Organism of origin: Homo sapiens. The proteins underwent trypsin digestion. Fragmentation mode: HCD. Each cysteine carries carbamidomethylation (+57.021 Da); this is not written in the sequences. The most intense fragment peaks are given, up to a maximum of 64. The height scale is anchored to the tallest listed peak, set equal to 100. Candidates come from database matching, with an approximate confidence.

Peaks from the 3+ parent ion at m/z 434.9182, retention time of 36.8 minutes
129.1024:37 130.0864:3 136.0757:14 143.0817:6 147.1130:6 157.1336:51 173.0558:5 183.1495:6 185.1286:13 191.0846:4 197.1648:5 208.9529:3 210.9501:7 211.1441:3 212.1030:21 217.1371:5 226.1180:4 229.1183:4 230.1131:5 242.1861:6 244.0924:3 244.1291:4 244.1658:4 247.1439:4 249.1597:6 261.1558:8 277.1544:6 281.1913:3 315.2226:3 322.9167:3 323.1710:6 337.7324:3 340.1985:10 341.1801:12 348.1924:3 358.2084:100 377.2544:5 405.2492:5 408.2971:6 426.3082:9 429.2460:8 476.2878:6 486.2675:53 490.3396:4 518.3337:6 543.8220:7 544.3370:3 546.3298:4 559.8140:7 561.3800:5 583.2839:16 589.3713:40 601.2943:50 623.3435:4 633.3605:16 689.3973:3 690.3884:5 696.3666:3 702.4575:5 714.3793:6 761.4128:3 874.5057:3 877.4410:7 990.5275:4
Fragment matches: 147.1130: y1, 261.1558: y2, 358.2084: y3, 429.2460: y4, 486.2675: y5, 601.2943: y6, 714.3793: y7, 877.4410: y8, 990.5275: y9, 559.8140: y10(2+), 185.1286: b2, 426.3082: b4, 589.3713: b5, 702.4575: b6, 874.5057: b8, 129.1024: y1-18, 130.0864: y1-17, 244.1291: y2-17, 340.1985: y3-18, 341.1801: y3-17, 583.2839: y6-18, 696.3666: y7-18, 408.2971: b4-18, 157.1336: a2, 561.3800: a5, 173.0558: int DG, 212.1030: int PN, 226.1180: int GAP, 229.1183: int LD, 242.1861: int LK, 244.0924: int DGA, 249.1597: int IY-28, 277.1544: int IY, 405.2492: int KIY, 518.3337: int LKIY, 136.0757: Y immonium
Proposed sequence: ALKIYLDGAPNK, confident, 99%
Modified residues: none
Elemental formula: C60H99N15O17
Theoretical neutral mass: 1301.7343 Da
Intensity explained: 80%
Bonds covered: 10 of 11
Source protein: Ubiquitin carboxyl-terminal hydrolase 47 (USP47, Q96K76)
Residues: 1359-1370
Organism: Homo sapiens